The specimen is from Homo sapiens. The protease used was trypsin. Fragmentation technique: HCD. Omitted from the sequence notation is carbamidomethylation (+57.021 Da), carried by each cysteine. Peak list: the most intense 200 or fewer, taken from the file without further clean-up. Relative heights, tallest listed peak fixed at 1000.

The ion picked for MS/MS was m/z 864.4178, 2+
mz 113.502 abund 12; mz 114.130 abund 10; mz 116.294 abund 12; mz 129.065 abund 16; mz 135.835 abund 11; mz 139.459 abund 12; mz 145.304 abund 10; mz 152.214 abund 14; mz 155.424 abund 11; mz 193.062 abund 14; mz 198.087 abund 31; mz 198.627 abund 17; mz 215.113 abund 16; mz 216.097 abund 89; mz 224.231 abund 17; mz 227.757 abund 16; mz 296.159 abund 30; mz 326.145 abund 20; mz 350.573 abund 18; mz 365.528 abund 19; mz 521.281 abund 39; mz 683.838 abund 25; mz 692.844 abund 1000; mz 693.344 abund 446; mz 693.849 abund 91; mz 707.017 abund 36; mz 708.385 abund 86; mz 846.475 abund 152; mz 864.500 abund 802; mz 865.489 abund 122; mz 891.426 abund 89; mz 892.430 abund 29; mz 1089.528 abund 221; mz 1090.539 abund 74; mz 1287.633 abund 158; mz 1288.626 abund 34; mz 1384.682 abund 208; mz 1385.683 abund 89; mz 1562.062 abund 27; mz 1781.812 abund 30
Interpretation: GASQPPTPTPASDAFQR, 90%
Modifications: none; Cleavages seen: 7 of 16; Species: Homo sapiens; Order taken from the database: G1-A2, P6-T7, P8-T9, P10-D13, A14-R17
Explained peaks: y4 521.281, y8 891.426, y10 1089.528, y12 1287.633, y13 1384.682, y13 2+ 692.844, b2 129.065, b3 216.097, y13-H2O 2+ 683.838, b3-H2O 198.087, b4-H2O 326.145, int. PPT 296.159, y13 2+ M+1 693.344, y13 2+ M+2 693.849, y8 M+1 892.430, y10 M+1 1090.539, y12 M+1 1288.626, y13 M+1 1385.683